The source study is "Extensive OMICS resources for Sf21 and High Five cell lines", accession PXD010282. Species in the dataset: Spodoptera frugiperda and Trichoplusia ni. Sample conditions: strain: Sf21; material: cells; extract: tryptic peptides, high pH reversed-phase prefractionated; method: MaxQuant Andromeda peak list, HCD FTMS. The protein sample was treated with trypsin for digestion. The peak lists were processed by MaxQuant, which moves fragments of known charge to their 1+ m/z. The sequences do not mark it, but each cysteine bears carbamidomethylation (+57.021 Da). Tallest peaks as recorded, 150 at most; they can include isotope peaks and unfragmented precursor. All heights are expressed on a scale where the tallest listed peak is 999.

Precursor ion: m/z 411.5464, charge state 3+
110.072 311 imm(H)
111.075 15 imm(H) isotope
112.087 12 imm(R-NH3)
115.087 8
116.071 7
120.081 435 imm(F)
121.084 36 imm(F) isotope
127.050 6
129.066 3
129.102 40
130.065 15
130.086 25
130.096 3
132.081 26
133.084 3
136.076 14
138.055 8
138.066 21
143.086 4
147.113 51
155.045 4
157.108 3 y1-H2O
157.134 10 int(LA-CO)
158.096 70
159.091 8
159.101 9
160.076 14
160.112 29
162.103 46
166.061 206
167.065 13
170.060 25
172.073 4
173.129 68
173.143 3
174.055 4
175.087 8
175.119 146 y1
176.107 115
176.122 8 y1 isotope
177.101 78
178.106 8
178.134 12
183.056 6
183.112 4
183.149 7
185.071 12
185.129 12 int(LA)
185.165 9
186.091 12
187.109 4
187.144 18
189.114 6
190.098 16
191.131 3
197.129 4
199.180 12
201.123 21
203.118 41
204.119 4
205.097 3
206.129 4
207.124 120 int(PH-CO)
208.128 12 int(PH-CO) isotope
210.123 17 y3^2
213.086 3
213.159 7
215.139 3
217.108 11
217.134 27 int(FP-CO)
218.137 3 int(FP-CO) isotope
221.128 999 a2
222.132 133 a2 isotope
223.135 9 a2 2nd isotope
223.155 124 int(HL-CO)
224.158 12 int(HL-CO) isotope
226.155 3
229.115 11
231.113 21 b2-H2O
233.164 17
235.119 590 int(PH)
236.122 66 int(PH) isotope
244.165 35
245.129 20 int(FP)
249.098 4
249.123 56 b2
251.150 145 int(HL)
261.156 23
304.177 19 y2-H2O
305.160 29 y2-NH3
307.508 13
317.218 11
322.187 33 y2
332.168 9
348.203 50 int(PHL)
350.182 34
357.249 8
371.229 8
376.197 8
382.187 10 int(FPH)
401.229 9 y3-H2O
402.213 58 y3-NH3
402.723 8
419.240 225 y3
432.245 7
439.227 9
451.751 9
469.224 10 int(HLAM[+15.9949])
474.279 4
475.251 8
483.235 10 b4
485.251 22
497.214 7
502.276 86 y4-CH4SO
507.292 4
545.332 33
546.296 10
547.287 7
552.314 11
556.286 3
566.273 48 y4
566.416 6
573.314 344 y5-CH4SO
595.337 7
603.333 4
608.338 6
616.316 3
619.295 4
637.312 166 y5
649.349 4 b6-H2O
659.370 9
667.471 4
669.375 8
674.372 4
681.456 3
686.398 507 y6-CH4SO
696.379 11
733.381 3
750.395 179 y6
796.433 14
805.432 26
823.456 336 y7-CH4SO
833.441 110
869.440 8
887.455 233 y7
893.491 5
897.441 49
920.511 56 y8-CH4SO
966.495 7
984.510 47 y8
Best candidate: TFPHLAM[+15.9949]PFR
Est. probability: 0.99
Theoretical neutral mass: 1231.6172 Da
Explained intensity: 76%
Bonds covered: 8 of 9
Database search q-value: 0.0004
Precursor neutral mass: 1231.617 Da